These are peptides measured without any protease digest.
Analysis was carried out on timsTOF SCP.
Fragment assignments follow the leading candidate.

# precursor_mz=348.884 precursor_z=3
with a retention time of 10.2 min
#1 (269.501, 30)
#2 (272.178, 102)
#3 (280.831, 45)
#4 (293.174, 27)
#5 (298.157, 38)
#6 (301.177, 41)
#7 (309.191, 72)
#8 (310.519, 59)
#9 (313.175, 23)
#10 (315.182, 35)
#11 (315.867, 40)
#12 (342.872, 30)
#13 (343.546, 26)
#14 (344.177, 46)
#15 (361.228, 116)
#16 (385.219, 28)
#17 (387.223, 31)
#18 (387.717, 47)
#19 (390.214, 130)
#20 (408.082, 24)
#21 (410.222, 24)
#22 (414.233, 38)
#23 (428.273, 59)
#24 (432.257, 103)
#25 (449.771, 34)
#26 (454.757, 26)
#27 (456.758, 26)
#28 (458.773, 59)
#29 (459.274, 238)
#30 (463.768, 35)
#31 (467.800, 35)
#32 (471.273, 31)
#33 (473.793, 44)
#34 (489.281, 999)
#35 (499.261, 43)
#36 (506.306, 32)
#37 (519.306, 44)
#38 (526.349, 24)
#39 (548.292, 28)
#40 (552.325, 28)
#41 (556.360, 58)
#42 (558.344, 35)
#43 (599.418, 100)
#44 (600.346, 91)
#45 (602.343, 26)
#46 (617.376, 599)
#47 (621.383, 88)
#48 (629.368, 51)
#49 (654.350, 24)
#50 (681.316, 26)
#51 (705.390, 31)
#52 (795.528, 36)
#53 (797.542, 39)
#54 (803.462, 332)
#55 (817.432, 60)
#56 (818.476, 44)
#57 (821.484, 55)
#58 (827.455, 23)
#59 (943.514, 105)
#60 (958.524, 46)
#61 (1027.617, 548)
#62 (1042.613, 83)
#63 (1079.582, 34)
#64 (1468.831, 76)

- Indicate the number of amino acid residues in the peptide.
  9 residues long.

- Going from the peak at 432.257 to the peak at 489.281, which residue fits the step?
  The gap equals 57.024 and corresponds to glycine (G), which has a residue mass of 57.021.

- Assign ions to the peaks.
  361.228,y3 +RSV
432.257,y4 +A
489.281,y5 +G
617.376,y6 +K
309.191,y6^2
803.462,y7 +W
458.773,y8^2 +L
428.273,b3 +KLW
556.360,b4 +K
471.273,y5-H2O
600.346,y6-NH3
449.771,y8-H2O^2
342.872,precursor-H2O^3
315.182,internal-WK

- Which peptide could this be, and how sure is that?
  KLWKGARSV 0.99

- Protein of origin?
  E3 ubiquitin-protein ligase UBR2 (UBR2, Q8IWV8), residues 361 to 369.

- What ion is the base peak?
  m/z: 489.281 | Ion: y5 | Description: the last 5 residues (GARSV), charge 1+

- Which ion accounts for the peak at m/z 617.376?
  m/z 617.376 represents y6, namely the last 6 residues (KGARSV), charge 1+.